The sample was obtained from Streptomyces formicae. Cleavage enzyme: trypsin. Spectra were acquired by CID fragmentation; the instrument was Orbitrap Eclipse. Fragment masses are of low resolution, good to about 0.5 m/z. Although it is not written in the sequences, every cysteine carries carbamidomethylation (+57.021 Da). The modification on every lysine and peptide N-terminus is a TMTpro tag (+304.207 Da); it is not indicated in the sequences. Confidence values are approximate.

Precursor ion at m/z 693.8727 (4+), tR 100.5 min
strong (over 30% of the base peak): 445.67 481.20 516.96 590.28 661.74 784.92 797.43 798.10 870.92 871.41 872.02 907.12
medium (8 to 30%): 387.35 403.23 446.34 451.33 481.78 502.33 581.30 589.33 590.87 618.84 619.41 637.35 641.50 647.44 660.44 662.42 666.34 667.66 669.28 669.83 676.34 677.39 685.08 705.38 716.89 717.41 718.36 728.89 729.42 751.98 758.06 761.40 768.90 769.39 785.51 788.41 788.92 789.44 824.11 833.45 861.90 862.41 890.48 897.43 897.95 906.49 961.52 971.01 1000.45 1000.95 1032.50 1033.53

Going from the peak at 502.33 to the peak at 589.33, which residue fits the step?
For a gap of 87.00, the match is serine (S), with residue mass 87.03.

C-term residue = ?
Residue: arginine (R).

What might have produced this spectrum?
LGGDWGAAFGTLPHSLDLASVVER (very high, 99%)

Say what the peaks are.
- y15++, 797.43
- y16++, 871.41
- y12++, 661.74
- y5, 589.33
- y3, 403.23
- y17++, 906.49
- b4, 647.44
- y14++, 768.90
- y6, 660.44
- b8, 1032.50
- b6, 890.48
- b7, 961.52
- b17++, 1000.45
- y4, 502.33
- b8 M+1, 1033.53
- b5, 833.45

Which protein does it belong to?
Acyl-CoA dehydrogenase (KY5_6350c, A0A291QII2), residues 516 to 539.

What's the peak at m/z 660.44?
For m/z 660.44, the assignment is y6: the last 6 residues (ASVVER), charge 1+.